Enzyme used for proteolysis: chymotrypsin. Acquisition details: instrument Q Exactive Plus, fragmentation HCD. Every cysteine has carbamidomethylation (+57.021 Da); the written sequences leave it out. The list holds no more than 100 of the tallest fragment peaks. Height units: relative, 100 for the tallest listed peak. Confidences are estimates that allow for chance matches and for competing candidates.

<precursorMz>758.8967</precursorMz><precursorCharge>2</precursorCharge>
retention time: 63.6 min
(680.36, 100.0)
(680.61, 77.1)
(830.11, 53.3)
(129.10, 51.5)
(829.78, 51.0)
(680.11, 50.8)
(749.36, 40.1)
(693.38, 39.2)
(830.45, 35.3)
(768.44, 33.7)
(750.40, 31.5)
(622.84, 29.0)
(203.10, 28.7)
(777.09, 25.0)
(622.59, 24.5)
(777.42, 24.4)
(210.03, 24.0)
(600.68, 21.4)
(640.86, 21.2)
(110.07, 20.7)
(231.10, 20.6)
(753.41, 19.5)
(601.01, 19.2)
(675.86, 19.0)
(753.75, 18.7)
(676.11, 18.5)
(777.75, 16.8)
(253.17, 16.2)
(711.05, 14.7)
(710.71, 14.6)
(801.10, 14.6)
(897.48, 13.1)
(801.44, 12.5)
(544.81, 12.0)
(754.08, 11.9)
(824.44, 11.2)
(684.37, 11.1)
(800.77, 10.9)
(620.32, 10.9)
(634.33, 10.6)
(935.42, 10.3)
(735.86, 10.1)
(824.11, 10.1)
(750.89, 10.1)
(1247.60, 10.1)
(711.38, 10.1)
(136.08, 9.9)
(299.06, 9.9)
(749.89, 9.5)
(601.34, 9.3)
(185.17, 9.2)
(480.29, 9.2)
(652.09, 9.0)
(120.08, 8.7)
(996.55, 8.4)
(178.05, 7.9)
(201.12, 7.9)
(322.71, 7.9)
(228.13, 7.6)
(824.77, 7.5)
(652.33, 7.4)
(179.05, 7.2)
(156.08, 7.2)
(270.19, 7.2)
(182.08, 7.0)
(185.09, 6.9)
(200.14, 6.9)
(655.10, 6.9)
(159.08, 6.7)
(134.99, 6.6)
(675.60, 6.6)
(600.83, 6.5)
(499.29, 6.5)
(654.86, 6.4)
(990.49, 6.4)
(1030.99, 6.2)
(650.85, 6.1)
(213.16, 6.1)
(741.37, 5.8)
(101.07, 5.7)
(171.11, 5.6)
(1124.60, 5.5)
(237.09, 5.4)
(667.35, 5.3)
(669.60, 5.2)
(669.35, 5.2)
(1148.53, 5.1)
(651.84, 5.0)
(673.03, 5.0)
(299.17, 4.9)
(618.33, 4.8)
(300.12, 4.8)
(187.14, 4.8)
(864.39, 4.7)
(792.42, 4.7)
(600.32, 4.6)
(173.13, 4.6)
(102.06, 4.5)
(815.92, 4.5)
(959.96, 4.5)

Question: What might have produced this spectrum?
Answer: LRVNVADEVQRSM
ID confidence: 99%

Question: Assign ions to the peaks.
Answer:
y2 237.09
y5 620.32
y6 749.36
y7 864.39
y8 935.42
y10 1148.53
y11 1247.60
b2 270.19
b7 768.44
b8 897.48
b9 996.55
b10 1124.60
b11++ 640.86
b12++ 684.37
b2-NH3 253.17
b12-NH3++ 675.86
prec-H2O++ 749.89
immonium Q 101.07
immonium E 102.06

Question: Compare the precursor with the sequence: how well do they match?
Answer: We calculate m/z 758.8987, so the error is -2.6 ppm.

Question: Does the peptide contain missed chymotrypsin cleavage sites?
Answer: Yes: after L1 (1 in all).

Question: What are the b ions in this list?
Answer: b2, b7, b8, b9, b10, b11 and b12.

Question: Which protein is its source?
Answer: Beta-adducin (ADD2, P35612), residues 441 to 453.